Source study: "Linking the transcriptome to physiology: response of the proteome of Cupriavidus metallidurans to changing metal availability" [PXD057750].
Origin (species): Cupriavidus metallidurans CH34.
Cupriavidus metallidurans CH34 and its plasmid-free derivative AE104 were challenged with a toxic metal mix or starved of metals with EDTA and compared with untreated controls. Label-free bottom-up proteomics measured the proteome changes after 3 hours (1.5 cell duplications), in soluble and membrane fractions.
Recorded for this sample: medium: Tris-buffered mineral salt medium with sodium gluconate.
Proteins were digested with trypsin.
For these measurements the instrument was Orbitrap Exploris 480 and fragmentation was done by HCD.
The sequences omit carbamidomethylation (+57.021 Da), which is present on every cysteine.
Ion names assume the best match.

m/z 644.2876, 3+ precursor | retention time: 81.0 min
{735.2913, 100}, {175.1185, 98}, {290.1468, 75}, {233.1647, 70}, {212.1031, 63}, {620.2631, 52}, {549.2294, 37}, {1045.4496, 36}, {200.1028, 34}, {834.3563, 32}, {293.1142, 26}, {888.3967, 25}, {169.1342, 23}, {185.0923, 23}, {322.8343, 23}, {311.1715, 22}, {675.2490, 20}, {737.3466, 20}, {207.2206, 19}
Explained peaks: 175.12 = y1 +R, 290.15 = y2 +D, 549.23 = y5 +SGD, 620.26 = y6 +A, 735.29 = y7 +D, 834.36 = y8 +V, 1045.45 = y10 +PN, 737.35 = b6-H2O, 233.16 = a2, 212.10 = int(PN), 293.11 = int(YE), 311.17 = int(PNV)
Assignment: FIYETTMPNVDASGDDR
Chance of being right: 90%
PTMs: none; Formula: C82H123N21O31S; Precursor error: -0.3 ppm; Source protein: DUF1857 family protein (Rmet_1392, Q1LNK1); Position in protein: 146-162; Organism: Cupriavidus metallidurans